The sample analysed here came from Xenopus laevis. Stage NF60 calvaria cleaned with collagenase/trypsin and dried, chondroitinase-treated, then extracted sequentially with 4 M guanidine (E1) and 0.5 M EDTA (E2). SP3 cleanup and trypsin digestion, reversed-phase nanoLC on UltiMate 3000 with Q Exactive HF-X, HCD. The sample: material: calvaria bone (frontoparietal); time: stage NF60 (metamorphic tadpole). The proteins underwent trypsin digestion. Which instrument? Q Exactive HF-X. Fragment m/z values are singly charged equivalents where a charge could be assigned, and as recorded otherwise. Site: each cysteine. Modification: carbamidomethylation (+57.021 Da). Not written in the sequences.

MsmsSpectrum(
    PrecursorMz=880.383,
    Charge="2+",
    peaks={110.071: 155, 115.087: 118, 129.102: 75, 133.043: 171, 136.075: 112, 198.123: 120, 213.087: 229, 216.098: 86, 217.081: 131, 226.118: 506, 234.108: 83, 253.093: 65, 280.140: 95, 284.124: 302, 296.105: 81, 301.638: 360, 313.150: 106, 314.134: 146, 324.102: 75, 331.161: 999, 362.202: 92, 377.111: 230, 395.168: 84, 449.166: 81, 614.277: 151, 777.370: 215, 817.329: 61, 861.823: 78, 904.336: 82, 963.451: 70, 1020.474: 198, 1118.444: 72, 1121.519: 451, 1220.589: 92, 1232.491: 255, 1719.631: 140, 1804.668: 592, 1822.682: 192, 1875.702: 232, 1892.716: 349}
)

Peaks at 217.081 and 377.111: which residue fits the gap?
The peaks are 160.030 apart, matching cysteine (C) with carbamidomethylation with residue mass 160.031.

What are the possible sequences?
SECYVTGWGETQGTGK (0.99)

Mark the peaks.
y(1)-H2O = 129.102, Imm-C(cam) = 133.043, Imm-Y = 136.075, int. GTG = 216.098, b(2) = 217.081, y(4) = 362.202, b(3) = 377.111, y(8) = 777.370, y(9) = 963.451, y(10) = 1020.474, y(11) = 1121.519, y(12) = 1220.589

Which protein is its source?
Plasminogen (LOC108717414, A0A8J1KUK1), residues 693 to 708.

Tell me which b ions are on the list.
b2 and b3.